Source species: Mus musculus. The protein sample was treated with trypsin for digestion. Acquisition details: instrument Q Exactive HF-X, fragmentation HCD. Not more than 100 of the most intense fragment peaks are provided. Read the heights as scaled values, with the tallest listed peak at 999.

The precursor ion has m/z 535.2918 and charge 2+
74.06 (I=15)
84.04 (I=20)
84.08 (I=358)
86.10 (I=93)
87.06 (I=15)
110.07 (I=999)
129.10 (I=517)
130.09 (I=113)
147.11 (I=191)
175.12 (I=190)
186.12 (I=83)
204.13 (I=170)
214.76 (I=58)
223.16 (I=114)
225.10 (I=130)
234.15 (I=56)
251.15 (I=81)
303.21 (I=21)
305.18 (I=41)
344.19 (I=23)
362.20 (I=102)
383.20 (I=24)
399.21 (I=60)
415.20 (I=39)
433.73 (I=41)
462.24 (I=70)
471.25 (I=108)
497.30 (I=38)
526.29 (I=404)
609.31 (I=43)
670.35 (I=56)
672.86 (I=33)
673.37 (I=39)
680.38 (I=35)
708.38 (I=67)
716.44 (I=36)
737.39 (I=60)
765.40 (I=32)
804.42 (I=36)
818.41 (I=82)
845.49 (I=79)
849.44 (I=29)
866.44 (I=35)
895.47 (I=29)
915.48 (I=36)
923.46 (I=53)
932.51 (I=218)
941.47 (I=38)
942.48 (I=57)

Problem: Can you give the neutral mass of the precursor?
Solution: In daltons, 1068.569, from (m/z − 1.00728) × 2.

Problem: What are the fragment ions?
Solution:
147.11 y1 +K
204.13 y2 +G
305.18 y3 +T
362.20 y4 +G
716.44 y7 +RVV
845.49 y8 +E
932.51 y9 +S
225.10 b2 +HS
609.31 b5 +ERV
708.38 b6 +V
765.40 b7 +G
383.20 b7²⁺
866.44 b8 +T
433.73 b8²⁺
923.46 b9 +G
462.24 b9²⁺
129.10 y1-H2O
130.09 y1-NH3
186.12 y2-H2O
344.19 y4-H2O
915.48 y9-NH3
680.38 a6
895.47 a9
526.29 parent-H2O²⁺
74.06 imm. T
84.04 imm. E-H2O
84.08 imm. K-NH3
110.07 imm. H

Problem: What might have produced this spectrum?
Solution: HSERVVGTGK
Probability correct: 99%

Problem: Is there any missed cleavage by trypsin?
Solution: Missed cleavage count: 1; located after R4.

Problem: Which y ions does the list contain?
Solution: y1, y2, y3, y4, y7, y8 and y9.

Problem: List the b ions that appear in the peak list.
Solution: b2, b5, b6, b7, b8 and b9.

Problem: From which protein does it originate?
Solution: Transcriptional repressor p66 alpha (Gatad2a, Q8CHY6), residues 564 to 573.